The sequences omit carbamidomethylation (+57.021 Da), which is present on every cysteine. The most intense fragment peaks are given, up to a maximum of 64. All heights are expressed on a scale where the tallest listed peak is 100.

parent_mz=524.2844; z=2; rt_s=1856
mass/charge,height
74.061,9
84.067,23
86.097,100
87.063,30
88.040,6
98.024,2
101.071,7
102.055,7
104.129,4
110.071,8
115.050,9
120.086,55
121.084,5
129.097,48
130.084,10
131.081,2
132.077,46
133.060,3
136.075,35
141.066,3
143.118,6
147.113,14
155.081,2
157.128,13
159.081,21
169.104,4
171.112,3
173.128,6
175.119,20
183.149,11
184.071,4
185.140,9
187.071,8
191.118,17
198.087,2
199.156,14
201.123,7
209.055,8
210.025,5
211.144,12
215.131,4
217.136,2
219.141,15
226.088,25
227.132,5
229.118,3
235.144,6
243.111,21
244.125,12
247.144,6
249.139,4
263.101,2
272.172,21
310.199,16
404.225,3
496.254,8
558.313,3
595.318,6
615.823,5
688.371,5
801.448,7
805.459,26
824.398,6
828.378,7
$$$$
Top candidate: NQPLVWYK
Confidence: 0.95
Mods: none
Precursor error: -0.6 ppm
Intensity explained: 28%
Precursor neutral mass: 1046.554 Da
Order not shown by the fragments: N1-Q2, P3-L4, W6-Y7
Fragment assignments: imm L/I 86.097; imm Q 101.071; y1-NH3 130.084; imm Y 136.075; y1 147.113; b2 243.111; y3 496.254; y4 595.318; y6 805.459

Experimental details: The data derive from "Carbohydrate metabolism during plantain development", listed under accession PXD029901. Sample species: Musa AAB Group. Sample details: material: fruit pulp; extract: phenol extraction, ammonium acetate precipitation, tryptic digest. The protein sample was treated with trypsin for digestion. Instrument for these spectra: Q Exactive.